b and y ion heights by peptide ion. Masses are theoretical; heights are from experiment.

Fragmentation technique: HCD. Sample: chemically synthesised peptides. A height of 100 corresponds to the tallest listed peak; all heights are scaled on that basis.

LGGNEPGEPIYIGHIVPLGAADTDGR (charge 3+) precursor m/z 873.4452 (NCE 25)
(1074.558,100) "y(21)++"
(972.474,45) "y(10)"
(471.220,36) "b(5)"
(932.999,29) "y(18)++"
(823.930,14) "b(16)++"
(1071.543,13) "y(11)"
(342.177,10) "b(4)"
(774.396,10) "b(15)++"
(754.337,9) "b(8)"
(232.140,8) "y(2)"
(486.741,7) "y(10)++"
(717.854,7) "b(14)++"
(1026.031,7) "y(20)++"
(1139.079,5) "y(22)++"
(762.338,5) "y(8)"
(448.215,4) "y(4)"
(827.931,4) "y(16)++"
(964.473,4) "b(10)"
(1184.627,4) "y(12)"
(1378.707,4) "y(14)"
(689.857,3) "y(14)++"
(746.399,2) "y(15)++"
(171.113,2) "b(2)"
(997.521,2) "y(19)++"
(228.134,2) "b(3)"
(661.347,2) "y(13)++"
(536.275,2) "y(11)++"
(634.279,2) "y(6)"
(568.273,2) "b(6)"
(875.422,2) "y(9)"
(1321.686,2) "y(13)"
(1253.122,1) "y(25)++"
(1240.621,1) "b(12)"
(625.294,1) "b(7)"
(175.119,1) "y(1)"
(705.316,1) "y(7)"
(563.242,1) "y(5)"

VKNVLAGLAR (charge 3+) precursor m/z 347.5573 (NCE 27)
(487.299,100) "y(5)"
(416.262,69) "y(4)"
(246.156,21) "y(2)"
(441.282,19) "b(4)"
(175.119,12) "y(1)"
(359.240,11) "y(3)"
(342.214,11) "b(3)"
(228.171,6) "b(2)"
(554.366,5) "b(5)"
(600.383,3) "y(6)"
(471.298,3) "y(9)++"
(180.124,2) "y(3)++"
(244.153,1) "y(5)++"
(813.494,1) "y(8)"
(682.425,1) "b(7)"
(208.634,1) "y(4)++"
(277.687,1) "b(5)++"

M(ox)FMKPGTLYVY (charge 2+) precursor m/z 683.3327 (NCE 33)
(922.453,100) "b(8)"
(182.081,73) "y(1)"
(281.150,61) "y(2)"
(426.152,57) "b(3)"
(295.111,55) "b(2)"
(1085.516,45) "b(9)"
(809.368,29) "b(7)"
(461.730,25) "b(8)++"
(543.262,11) "b(9)++"
(405.188,10) "b(7)++"
(940.514,9) "y(8)"
(812.419,8) "y(7)"
(554.247,8) "b(4)"

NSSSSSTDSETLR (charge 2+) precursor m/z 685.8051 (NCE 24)
(202.082,100) "b(2)"
(1082.496,76) "y(10)"
(1169.528,72) "y(11)"
(995.464,70) "y(9)"
(908.432,63) "y(8)"
(821.400,45) "y(7)"
(720.352,33) "y(6)"
(605.325,20) "y(5)"
(585.268,16) "y(11)++"
(289.114,15) "b(3)"
(628.784,13) "y(12)++"
(389.251,11) "y(3)"
(175.119,10) "y(1)"
(376.146,9) "b(4)"
(518.293,7) "y(4)"
(288.203,5) "y(2)"
(463.178,4) "b(5)"
(541.752,4) "y(10)++"
(498.236,3) "y(9)++"
(550.210,3) "b(6)"
(766.285,3) "b(8)"
(651.258,3) "b(7)"
(1256.560,2) "y(12)"
(982.360,1) "b(10)"
(454.720,1) "y(8)++"
(853.317,1) "b(9)"
(1196.491,1) "b(12)"

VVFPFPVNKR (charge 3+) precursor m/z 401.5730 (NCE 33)
(613.378,100) "y(5)"
(307.193,24) "y(5)++"
(760.446,23) "y(6)"
(857.499,13) "y(7)"
(199.144,12) "b(2)"
(429.253,10) "y(7)++"
(175.119,9) "y(1)"
(516.325,8) "y(4)"
(380.727,8) "y(6)++"
(417.257,8) "y(3)"
(502.787,4) "y(8)++"
(303.214,2) "y(2)"
(346.213,1) "b(3)"
(443.265,1) "b(4)"
(590.334,1) "b(5)"

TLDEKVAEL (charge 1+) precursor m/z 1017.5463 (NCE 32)
(686.372,100) "b(6)"
(757.409,60) "b(7)"
(459.209,43) "b(4)"
(330.166,41) "b(3)"
(587.304,38) "b(5)"
(886.452,27) "b(8)"
(215.139,27) "b(2)"
(559.345,21) "y(5)"
(688.388,13) "y(6)"
(803.415,7) "y(7)"

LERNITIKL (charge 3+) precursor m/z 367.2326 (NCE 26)
(493.803,100) "y(8)++"
(260.197,83) "y(2)"
(513.278,78) "b(4)"
(727.410,64) "b(6)"
(474.329,42) "y(4)"
(484.798,24) "b(8)++"
(373.281,23) "y(3)"
(429.282,18) "y(7)++"
(626.362,16) "b(5)"
(132.102,12) "y(1)"
(399.235,9) "b(3)"
(187.144,8) "y(3)++"
(257.143,8) "b(4)++"
(840.494,6) "b(7)"
(237.668,4) "y(4)++"
(364.208,4) "b(6)++"
(243.134,4) "b(2)"
(313.685,2) "b(5)++"
(294.210,2) "y(5)++"

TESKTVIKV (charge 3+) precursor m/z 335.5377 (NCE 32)
(246.181,100) "y(2)"
(359.265,39) "y(3)"
(118.086,27) "y(1)"
(559.381,21) "y(5)"
(231.098,17) "b(2)"
(446.225,10) "b(4)"
(458.334,8) "y(4)"
(547.272,4) "b(5)"
(687.476,4) "y(6)"
(387.758,4) "y(7)++"

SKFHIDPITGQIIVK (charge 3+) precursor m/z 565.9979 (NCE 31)
(758.477,100) "y(7)"
(364.690,42) "b(6)++"
(728.373,35) "b(6)"
(657.429,31) "y(6)"
(413.216,29) "b(7)++"
(825.425,13) "b(7)"
(500.262,13) "b(4)"
(484.811,12) "y(9)++"
(968.614,12) "y(9)"
(469.758,12) "b(8)++"
(613.346,11) "b(5)"
(147.113,10) "y(1)"
(246.181,10) "y(2)"
(359.265,10) "y(3)"
(938.509,7) "b(8)"
(472.349,7) "y(4)"
(871.561,6) "y(8)"
(612.822,6) "b(11)++"
(216.134,5) "b(2)"
(379.742,5) "y(7)++"
(600.408,5) "y(5)"
(520.282,4) "b(9)++"
(669.364,4) "b(12)++"
(1083.641,2) "y(10)"
(548.793,2) "b(10)++"
(363.203,2) "b(3)"
(740.930,2) "y(13)++"
(667.396,1) "y(12)++"
(1224.637,1) "b(11)"
(725.906,1) "b(13)++"
(250.634,1) "b(4)++"
(1196.725,1) "y(11)"
(307.176,1) "b(5)++"
(542.324,1) "y(10)++"
(1096.579,1) "b(10)"
(1337.721,1) "b(12)"
(329.218,1) "y(6)++"